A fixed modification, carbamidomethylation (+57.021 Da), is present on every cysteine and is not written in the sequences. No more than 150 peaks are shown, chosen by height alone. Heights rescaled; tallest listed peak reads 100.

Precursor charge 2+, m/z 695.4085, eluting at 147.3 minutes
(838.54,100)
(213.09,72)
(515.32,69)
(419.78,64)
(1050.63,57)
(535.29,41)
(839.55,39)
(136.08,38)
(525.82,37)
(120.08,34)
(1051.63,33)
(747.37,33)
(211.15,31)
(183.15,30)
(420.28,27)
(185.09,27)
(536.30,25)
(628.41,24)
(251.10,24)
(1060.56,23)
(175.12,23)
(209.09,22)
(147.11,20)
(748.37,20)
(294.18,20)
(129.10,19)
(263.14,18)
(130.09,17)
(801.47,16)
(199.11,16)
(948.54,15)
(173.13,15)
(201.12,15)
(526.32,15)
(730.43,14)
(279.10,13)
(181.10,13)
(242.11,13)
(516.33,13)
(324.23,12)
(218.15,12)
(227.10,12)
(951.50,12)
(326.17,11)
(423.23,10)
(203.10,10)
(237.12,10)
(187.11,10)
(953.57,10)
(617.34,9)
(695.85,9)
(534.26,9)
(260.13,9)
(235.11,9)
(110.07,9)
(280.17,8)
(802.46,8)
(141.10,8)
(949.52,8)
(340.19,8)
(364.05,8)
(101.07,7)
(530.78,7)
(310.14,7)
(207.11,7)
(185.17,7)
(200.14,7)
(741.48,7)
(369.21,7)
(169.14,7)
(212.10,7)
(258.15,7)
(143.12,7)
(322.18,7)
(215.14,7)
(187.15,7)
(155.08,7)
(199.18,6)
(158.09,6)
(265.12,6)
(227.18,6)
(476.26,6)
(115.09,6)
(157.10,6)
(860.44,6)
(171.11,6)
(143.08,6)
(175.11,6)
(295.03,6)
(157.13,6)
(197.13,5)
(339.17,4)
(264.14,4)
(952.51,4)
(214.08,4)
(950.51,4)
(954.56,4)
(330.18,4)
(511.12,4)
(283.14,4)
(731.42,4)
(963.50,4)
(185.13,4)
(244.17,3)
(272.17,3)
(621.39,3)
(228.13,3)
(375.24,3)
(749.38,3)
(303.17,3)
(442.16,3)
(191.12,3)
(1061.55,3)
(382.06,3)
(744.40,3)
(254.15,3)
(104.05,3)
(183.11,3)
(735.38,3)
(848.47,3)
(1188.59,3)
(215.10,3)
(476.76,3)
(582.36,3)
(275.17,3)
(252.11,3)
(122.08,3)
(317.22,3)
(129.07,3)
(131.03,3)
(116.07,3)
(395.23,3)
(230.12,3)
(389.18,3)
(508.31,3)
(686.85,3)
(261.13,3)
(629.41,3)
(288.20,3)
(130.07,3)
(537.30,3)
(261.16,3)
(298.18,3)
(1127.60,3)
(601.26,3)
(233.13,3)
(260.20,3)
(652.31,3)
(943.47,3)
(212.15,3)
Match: EPIPDPLLPTVAK
P(correct): 99%
Competing matches: none
Modified residues: none
Molecular formula: C65H108N14O19
Precursor error: +7.9 ppm
Intensity explained: 42%
Backbone bonds with an ion: 9 of 12
From protein: Guanine nucleotide exchange factor subunit RIC1 (RIC1, Q4ADV7)
Protein positions: 877-889
Species: Homo sapiens
Residues the ladder does not order: E1-P2, P6-L7, P9-T10
Matched peaks: 838.54 -> y8, 515.32 -> y5, 419.78 -> y8++, 1050.63 -> y10, 839.55 -> y8 M+1, 525.82 -> y10++, 1051.63 -> y10 M+1, 420.28 -> y8++ M+1, 628.41 -> y6, 209.09 -> b2-H2O, 147.11 -> y1, 129.10 -> y1-H2O, 130.09 -> y1-NH3, 199.11 -> a2, 201.12 -> y2-NH3, 526.32 -> y10++ M+1, 516.33 -> y5 M+1, 324.23 -> int(PLL), 218.15 -> y2, 227.10 -> b2, 326.17 -> int(IPD), 423.23 -> int(PIPD), 953.57 -> y9, 534.26 -> b5-H2O, 280.17 -> int(PTV-H2O), 340.19 -> b3, 310.14 -> int(PDP), 200.14 -> y2-H2O, 369.21 -> int(PTVA), 322.18 -> b3-H2O, 954.56 -> y9 M+1, 744.40 -> b7-H2O, 582.36 -> y11++, 317.22 -> y3, 629.41 -> y6 M+1, 298.18 -> int(PTV)

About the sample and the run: The material is from Homo sapiens. Sample details: method: Q Exactive, LC-MS/MS. Digested with trypsin. The spectra were recorded with HCD fragmentation.